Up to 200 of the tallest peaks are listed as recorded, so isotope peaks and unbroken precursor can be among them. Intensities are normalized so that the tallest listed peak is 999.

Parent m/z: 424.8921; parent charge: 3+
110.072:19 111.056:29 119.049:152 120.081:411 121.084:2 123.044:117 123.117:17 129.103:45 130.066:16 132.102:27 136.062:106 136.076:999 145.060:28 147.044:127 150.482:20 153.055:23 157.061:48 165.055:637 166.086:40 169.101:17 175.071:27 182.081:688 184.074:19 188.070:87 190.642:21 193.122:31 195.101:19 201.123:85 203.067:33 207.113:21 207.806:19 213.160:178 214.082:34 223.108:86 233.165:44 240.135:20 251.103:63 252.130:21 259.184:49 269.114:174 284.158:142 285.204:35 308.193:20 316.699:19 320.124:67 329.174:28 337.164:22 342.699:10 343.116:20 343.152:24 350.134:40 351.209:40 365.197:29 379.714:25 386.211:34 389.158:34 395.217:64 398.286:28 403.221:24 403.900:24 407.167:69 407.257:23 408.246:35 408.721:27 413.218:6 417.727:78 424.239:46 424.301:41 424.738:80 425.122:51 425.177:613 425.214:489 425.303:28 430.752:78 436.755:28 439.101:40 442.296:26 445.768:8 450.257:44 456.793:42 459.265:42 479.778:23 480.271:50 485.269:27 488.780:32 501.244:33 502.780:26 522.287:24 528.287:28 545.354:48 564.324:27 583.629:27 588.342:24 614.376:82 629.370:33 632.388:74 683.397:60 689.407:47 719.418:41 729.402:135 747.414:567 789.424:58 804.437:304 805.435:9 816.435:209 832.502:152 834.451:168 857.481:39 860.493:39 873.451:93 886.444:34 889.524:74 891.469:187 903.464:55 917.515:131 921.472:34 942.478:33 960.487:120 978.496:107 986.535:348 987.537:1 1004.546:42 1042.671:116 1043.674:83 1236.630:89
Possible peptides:
  RKLFSDLGSSY - confident
Modifications: none; Theoretical neutral mass: 1271.6510 Da; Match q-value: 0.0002; Protein match: Protein FAM3D (FAM3D, Q96BQ1); Species: Homo sapiens; Neutral mass: 1271.654 Da; Order not fixed by the main ion series: R1-K2
Peak labels:
120.081 → imm. F
121.084 → imm. F isotope
136.076 → imm. Y
145.060 → GS internal
157.061 → SS-H2O internal
175.071 → SS internal
182.081 → y1
190.642 → b3-H2O²⁺
203.067 → SD internal
251.103 → y2-H2O
269.114 → y2
285.204 → b2
316.699 → b5²⁺
350.134 → FSD internal
398.286 → b3
430.752 → b7²⁺
450.257 → b8-H2O²⁺
459.265 → b8²⁺
502.780 → b9²⁺
545.354 → b4
614.376 → b5-H2O
632.388 → b5
719.418 → a6
729.402 → b6-H2O
747.414 → b6
832.502 → a7
860.493 → b7
889.524 → a8
917.515 → b8
986.535 → b9-H2O
987.537 → b9-H2O isotope
1004.546 → b9

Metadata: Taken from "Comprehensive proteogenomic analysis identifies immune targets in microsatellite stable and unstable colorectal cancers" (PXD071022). Taxon: Homo sapiens. Sample details: material: primary tumor tissue (colon); clinical group: colorectal adenocarcinoma; extract: HLA class I peptides (W6/32 immunoprecipitation). No protease step here; the peptides were measured undigested. MS used: Orbitrap Ascend.